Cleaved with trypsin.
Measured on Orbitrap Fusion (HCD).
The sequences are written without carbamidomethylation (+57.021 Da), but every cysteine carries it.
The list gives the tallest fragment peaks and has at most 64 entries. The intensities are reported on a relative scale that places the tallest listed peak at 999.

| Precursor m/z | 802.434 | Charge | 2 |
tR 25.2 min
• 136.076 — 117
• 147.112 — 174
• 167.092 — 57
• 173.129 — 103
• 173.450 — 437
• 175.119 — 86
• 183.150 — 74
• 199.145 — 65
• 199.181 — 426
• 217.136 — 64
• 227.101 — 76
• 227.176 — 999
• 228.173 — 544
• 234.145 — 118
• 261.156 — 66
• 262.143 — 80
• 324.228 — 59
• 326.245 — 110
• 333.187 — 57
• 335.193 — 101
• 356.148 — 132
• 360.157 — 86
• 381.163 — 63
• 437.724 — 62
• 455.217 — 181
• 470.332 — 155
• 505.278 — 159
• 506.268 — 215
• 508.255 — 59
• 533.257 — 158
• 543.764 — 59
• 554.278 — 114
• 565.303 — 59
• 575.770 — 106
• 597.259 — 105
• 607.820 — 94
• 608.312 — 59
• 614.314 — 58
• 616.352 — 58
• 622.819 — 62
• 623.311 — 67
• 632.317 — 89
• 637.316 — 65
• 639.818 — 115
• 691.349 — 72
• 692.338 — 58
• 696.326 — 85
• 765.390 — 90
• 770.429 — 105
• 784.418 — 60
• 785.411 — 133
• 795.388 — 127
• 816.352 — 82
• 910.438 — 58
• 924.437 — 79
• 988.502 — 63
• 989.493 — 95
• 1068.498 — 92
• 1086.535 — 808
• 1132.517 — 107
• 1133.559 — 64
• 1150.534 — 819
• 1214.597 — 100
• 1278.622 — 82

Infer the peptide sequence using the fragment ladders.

Neutral precursor mass: 1602.853 Da, from m/z 802.434 at charge 2+.

y series (read from the C-terminus; start 19.018, water plus a proton):
y1 147.112: +128.094 = K
y2 234.145: +87.033 = S
y3 335.193: +101.048 = T
y5 597.259: +262.066 = a gap (could be D + M(+15.99), or M + M, in either order)
y6 696.326: +99.067 = V
y7 795.388: +99.062 = V
y8 924.437: +129.049 = E
y10 1150.534: +226.097 = a gap (could be E + P, in either order)
y11 1278.622: +128.088 = K
Last y ion to MH+: 325.24 = an open gap

Beginning at a proton (1.007), read the b ions from the N-terminus:
b2 227.176: +226.169 = a gap consistent with L/I + L/I
b3 326.245: +99.069 = V

That gives <226.169>VK<226.097>EVV<262.066>TSK; these steps do not settle the rest.

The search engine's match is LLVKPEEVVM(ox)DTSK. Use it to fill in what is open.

The gap of 226.169 is LL, calculated 226.168.
The gap of 226.097 is PE, calculated 226.095.
The gap of 262.066 is M(ox)D, calculated 262.062.
Peptide mass: 1602.854 Da (calculated).

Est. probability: 0.99
Interpreted peaks:
- y(1)+, 147.112
- a(2)+, 199.181
- b(2)+, 227.176
- y(2)+, 234.145
- b(3)+, 326.245
- y(3)+, 335.193
- int. PEE, 356.148
- int. PEEV, 455.217
- y(5)-CH4SO+, 533.257
- y(10)++, 575.770
- y(5)+, 597.259
- y(11)-CH4SO++, 607.820
- y(11)++, 639.818
- y(6)+, 696.326
- y(7)+, 795.388
- y(8)+, 924.437
- y(10)-CH4SO+, 1086.535
- y(10)-H2O+, 1132.517
- y(10)+, 1150.534
- y(11)+, 1278.622